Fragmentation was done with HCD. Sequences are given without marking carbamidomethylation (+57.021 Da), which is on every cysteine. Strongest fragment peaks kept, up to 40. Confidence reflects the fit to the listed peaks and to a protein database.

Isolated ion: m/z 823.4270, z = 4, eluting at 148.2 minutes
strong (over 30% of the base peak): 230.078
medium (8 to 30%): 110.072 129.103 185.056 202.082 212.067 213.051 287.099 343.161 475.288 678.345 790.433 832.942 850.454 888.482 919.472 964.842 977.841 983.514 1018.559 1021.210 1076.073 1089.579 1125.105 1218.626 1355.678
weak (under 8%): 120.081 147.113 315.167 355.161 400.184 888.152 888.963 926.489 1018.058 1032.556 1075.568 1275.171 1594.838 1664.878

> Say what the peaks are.
147.113 is y1 +K, 475.288 is y4 +NTL, 790.433 is y7 +TVD, 919.472 is y8 +E, 1032.556 is y9 +L, 1089.579 is y10 +G, 1218.626 is y11 +E, 1355.678 is y12 +H, 678.345 is y12 2+, 1664.878 is y15 +PVL, 832.942 is y15 2+, 1018.058 is y18 2+ +KLE, 1075.568 is y19 2+ +D, 1125.105 is y20 2+ +V, 1275.171 is y23 2+ +SNV, 850.454 is y23 3+, 888.152 is y24 3+ +L, 926.489 is y25 3+ +D, 983.514 is y27 3+ +GN, 1021.210 is y28 3+ +L, 230.078 is b2 +DN, 343.161 is b3 +L, 400.184 is b4 +G, 129.103 is y1-H2O, 888.963 is y16-NH3 2+, 212.067 is b2-H2O, 213.051 is b2-NH3, 202.082 is a2, 315.167 is a3, 287.099 is int(GND), 110.072 is immonium H, 1018.559 is y18 2+ 13C, 1076.073 is y19 2+ 13C

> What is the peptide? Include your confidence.
DNLGNDLSNVVDKLEPVLHEGLETVDNTLK
Confidence: 0.99

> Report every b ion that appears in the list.
b2, b3 and b4.

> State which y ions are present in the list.
y1, y4, y7, y8, y9, y10, y11, y12, y15, y18, y19, y20, y23, y24, y25, y27 and y28.

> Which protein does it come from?
BPI fold-containing family A member 2 (BPIFA2, Q96DR5), residues 23 to 52.

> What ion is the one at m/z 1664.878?
Assignment for m/z 1664.878: y15, i.e. the last 15 residues (PVLHEGLETVDNTLK), charge 1+.